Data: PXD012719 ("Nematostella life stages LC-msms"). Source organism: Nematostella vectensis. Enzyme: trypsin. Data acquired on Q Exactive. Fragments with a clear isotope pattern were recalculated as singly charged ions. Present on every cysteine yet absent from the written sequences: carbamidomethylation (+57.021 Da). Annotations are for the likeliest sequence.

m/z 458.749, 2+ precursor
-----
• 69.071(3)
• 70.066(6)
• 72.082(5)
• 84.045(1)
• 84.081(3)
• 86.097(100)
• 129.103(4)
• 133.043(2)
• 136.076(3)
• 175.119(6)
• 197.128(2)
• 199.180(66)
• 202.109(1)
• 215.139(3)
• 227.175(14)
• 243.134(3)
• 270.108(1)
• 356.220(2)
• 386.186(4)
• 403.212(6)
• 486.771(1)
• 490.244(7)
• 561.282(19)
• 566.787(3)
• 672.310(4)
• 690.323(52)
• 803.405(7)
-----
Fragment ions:
mz,ion
70.066,imm(P)
84.045,imm(E-18)
86.097,imm(L/I)
175.119,y_1
199.180,a_2
215.139,int. IE-28
227.175,b_2
243.134,int. IE
356.220,b_3
386.186,y_3-17
403.212,y_3
490.244,y_4
561.282,y_5
672.310,y_6-18
690.323,y_6
803.405,y_7
First choice: IIEASPMR
ID confidence: 99%
Mods: none
Intensity explained: 91%
Backbone bonds with an ion: 6 of 7
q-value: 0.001
From protein: Vitellogenin (NEMVEDRAFT_v1g205229, A7S177)
Location: 1165-1172
Taxon: Nematostella vectensis
Precursor neutral mass: 915.483 Da
Termini: one end was not made by the enzyme
Order not fixed by the main ion series: P6-M7